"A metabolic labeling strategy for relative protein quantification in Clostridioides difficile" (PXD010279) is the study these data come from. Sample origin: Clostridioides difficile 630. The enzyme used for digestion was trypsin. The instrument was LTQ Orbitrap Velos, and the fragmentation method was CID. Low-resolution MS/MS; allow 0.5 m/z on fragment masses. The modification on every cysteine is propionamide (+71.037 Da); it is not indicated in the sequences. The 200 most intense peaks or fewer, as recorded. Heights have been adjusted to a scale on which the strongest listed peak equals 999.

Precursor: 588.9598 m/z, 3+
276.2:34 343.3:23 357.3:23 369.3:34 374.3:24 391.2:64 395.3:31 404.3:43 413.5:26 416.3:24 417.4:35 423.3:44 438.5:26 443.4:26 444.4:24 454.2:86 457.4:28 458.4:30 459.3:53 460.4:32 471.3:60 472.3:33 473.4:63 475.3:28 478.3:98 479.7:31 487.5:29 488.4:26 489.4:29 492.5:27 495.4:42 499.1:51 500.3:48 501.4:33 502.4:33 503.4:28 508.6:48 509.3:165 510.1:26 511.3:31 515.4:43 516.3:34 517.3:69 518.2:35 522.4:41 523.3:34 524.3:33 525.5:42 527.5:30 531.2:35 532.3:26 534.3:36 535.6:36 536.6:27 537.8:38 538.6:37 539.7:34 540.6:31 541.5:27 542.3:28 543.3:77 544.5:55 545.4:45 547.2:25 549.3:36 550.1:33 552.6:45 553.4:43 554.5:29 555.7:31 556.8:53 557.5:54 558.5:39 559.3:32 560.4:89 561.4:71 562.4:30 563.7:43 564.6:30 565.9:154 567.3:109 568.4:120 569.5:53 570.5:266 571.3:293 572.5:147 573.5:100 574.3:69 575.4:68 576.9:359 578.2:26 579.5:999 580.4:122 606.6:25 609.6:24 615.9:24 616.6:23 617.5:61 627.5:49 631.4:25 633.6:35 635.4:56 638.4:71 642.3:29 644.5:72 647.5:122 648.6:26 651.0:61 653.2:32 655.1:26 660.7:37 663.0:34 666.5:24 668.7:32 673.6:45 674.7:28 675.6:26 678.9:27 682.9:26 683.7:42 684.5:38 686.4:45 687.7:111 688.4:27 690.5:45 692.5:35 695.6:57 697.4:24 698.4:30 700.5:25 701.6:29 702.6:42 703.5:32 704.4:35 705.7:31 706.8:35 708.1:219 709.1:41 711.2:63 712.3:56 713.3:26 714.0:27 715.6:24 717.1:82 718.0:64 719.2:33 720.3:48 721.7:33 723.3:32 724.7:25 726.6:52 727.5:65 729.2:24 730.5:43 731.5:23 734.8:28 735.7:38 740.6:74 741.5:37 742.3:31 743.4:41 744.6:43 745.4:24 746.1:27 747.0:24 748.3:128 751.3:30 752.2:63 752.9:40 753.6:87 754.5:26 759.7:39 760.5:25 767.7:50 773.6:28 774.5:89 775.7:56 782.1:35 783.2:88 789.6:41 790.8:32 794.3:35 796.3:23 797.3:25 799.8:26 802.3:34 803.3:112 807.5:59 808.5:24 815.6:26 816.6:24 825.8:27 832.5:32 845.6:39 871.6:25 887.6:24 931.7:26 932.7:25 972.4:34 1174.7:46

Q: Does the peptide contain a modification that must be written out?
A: None to report.

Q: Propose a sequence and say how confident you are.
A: EGVDAYLPISELSDTR (very high)

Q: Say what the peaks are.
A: 276.2 (y2), 391.2 (y3), 454.2 (b5-H2O), 478.3 (y4), 509.3 (y9++), 565.9 (y10++), 647.5 (y11++), 687.7 (b13++), 748.3 (b7)

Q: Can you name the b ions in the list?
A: b7 and b13.

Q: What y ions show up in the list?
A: y2, y3, y4, y9, y10 and y11.